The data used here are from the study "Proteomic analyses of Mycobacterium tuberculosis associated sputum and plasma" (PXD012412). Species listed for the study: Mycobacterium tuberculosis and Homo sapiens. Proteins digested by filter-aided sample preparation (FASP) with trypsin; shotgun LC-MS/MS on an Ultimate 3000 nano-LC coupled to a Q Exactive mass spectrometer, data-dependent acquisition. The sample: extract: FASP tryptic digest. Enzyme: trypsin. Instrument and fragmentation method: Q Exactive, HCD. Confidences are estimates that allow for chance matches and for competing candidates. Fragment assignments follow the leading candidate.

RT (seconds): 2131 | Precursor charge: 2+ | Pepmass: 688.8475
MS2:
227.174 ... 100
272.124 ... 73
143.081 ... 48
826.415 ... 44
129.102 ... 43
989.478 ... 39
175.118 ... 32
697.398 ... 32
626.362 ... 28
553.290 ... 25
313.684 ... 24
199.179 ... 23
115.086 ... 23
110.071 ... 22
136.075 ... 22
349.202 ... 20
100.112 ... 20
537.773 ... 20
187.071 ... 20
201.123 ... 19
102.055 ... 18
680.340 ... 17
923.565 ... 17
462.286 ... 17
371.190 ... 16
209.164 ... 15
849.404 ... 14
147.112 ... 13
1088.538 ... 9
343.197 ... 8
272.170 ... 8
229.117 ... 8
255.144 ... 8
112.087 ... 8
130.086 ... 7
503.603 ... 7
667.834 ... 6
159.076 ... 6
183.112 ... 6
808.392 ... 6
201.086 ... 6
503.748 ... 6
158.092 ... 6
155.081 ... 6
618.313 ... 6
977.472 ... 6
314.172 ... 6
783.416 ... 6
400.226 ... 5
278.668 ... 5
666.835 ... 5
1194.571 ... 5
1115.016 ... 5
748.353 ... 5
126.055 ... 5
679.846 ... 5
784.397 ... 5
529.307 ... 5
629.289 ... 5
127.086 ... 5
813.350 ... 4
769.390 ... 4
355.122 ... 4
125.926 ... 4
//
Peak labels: 102.055 = immonium E; 112.087 = immonium R-NH3; 115.086 = a2; 136.075 = immonium Y; 143.081 = b2; 158.092 = y1-NH3; 175.118 = y1; 255.144 = y2-NH3; 272.124 = b3; 272.170 = y2; 343.197 = a4; 371.190 = b4; 400.226 = y3; 503.748 = y8 2+; 553.290 = y9 2+; 679.846 = p-H2O 2+; 680.340 = p-NH3 2+; 769.390 = y6-NH3; 826.415 = y7-NH3; 977.472 = b9; 989.478 = y8-NH3; 1088.538 = y9-NH3
What it could be: {"AAEVYGTERQPR": "99%"}
Modifications: none
Formula: C58H93N19O20
Theoretical neutral mass: 1375.6844 Da
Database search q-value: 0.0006
From protein: Lactotransferrin (LTF, P02788)
Observed mass: 1375.680 Da
Specificity: one end was not made by the enzyme
Stretches of unproven order: Y5-R9